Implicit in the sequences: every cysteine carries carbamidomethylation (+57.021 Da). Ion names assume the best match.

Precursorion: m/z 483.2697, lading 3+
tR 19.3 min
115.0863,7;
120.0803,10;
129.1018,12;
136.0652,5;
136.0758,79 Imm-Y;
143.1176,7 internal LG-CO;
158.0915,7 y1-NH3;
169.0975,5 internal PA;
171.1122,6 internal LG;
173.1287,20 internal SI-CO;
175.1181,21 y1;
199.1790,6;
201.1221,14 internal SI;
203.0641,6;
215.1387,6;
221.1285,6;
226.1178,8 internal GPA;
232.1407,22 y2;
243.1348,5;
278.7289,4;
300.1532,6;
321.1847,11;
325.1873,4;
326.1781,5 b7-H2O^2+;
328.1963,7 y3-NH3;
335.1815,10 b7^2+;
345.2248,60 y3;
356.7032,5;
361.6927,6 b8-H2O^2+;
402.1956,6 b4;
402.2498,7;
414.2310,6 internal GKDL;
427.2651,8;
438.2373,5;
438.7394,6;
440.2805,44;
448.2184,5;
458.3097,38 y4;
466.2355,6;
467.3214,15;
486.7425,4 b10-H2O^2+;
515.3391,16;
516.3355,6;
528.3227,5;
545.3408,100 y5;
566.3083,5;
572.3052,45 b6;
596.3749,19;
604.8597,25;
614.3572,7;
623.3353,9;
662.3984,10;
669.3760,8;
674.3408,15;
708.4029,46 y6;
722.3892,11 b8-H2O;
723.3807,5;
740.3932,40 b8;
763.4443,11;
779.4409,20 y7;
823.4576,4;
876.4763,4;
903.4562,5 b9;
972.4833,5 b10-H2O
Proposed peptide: TGKDLGPAYSILGR - 99%
Modified residues: none
Monoisotopic mass: 1446.7831 Da
Error: +2.9 ppm
Protein: Ciliary microtubule associated protein 1A (CIMAP1A, Q96PU9)
Position in protein: 79-92
Species: Homo sapiens
Precursor neutral mass: 1446.787 Da
Order taken from the database: T1-D4, L5-G6

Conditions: The sample was sourced from Homo sapiens. Experimental condition: material: sperm; extract: acid-extracted protamines, gel bands of protamine 1 and 2. The protease here was trypsin. Recorded on Orbitrap Fusion Lumos.